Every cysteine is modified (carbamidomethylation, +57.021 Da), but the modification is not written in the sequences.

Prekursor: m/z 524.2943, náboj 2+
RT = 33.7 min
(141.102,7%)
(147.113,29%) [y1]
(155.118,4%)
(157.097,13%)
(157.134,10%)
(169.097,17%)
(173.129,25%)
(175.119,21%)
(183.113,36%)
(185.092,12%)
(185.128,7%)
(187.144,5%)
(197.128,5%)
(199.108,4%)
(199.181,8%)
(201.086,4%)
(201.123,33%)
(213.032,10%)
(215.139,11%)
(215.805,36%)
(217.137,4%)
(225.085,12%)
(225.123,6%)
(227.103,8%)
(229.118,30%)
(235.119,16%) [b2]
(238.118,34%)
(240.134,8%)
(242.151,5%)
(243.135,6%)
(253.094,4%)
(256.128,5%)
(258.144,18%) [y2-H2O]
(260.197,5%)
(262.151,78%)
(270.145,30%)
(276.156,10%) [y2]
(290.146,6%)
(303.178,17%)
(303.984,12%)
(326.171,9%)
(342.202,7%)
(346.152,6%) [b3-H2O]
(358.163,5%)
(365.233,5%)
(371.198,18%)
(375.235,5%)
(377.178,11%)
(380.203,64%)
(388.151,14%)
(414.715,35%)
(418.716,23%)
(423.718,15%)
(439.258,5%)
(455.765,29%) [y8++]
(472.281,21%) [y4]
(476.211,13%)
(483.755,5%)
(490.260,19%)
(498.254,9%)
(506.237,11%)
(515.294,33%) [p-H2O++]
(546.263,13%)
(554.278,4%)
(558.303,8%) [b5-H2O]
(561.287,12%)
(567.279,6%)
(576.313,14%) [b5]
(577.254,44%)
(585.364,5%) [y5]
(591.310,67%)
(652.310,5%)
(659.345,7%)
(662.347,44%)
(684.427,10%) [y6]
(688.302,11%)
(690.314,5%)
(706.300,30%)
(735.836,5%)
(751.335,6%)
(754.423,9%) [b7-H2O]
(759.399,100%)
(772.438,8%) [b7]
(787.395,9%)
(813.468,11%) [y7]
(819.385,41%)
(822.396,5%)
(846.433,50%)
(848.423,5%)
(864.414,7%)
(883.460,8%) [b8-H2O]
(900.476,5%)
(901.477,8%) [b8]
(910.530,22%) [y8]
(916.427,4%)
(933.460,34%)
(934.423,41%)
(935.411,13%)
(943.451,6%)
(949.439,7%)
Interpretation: HPEVLPVEK
Certainty: confident, 99%
PTMs: none; Elemental formula: C48H78N12O14; Theoretical neutral mass: 1046.5760 Da; Matched intensity: 16%; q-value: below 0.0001; Protein: RALBP1 associated Eps domain containing 1 (REPS1, F6Q4T4); Location: 652-660; Taxon: Bos taurus; Precursor neutral mass: 1046.574 Da

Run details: Species of origin: Bos taurus. Recorded for this sample: material: testes parenchyma. Protease for the digest: trypsin. Spectra were acquired by HCD fragmentation; the instrument was Q Exactive.